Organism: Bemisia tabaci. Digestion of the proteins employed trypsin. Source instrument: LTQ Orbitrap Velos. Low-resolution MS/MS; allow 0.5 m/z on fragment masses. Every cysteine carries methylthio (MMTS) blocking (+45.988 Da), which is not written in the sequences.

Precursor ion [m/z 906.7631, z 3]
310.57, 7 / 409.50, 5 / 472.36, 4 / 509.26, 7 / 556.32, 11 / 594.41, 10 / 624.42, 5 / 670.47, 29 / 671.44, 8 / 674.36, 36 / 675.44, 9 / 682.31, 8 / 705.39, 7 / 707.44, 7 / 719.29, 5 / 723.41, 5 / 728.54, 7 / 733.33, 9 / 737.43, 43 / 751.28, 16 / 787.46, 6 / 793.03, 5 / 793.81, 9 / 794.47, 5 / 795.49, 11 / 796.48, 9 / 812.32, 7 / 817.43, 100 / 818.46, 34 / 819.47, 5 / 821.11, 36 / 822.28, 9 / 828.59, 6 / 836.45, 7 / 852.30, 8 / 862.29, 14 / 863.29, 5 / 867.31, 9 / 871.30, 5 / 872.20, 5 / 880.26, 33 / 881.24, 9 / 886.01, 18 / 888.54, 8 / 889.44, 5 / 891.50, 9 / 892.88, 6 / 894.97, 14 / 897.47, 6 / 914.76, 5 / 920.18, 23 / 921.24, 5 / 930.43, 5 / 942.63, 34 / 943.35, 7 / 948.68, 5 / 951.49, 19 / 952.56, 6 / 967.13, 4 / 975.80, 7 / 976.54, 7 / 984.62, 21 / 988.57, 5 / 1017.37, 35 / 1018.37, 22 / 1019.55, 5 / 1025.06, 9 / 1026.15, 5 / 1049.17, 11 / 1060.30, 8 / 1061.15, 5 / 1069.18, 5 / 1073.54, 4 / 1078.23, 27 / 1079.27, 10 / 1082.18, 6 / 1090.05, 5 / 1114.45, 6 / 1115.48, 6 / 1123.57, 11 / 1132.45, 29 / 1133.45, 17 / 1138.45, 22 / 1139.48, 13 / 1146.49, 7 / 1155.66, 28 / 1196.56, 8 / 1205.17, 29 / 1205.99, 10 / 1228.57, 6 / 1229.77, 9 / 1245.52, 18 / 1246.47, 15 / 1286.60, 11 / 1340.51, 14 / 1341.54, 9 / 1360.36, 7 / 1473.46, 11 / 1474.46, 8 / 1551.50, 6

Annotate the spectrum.
556.32: y(4)
670.47: y(5)
817.43: y(6)
930.43: y(7)
1017.37: y(8)
509.26: y(8)++
1132.45: y(9)
1245.52: y(10)
821.11: y(14)++
920.18: y(16)++
984.62: y(17)++
1049.17: y(18)++
1123.57: y(19)++
751.28: b(6)
880.26: b(7)
1078.23: b(9)
1360.36: b(12)
1473.46: b(13)
793.81: b(14)++
894.97: b(16)++
951.49: b(17)++
1025.06: b(18)++
1082.18: b(19)++
1155.66: b(20)++
1205.17: b(21)++
1229.77: y(21)-H2O++
733.33: b(6)-H2O
862.29: b(7)-H2O
1060.30: b(9)-H2O
886.01: b(16)-H2O++
942.63: b(17)-H2O++
1146.49: b(20)-H2O++
852.30: a(7)
671.44: y(5) M+1
818.46: y(6) M+1
863.29: b(7)-H2O M+1
881.24: b(7) M+1
1018.37: y(8) M+1
1061.15: b(9)-H2O M+1
1079.27: b(9) M+1
1133.45: y(9) M+1
1474.46: b(13) M+1

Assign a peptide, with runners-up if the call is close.
ELETCEEPTPANIIDSLFNFVYK, probability 99%

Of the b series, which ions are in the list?
b6, b7, b9, b12, b13, b14, b16, b17, b18, b19, b20 and b21.

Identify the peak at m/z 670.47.
m/z 670.47 is y(5): the last 5 residues (NFVYK), charge 1+.

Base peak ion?
m/z 817.43: y(6), the last 6 residues (FNFVYK), charge 1+.

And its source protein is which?
27 kDa hemolymph protein (BEMITA_LOCUS8432, A0A9P0CEU1), residues 245 to 267.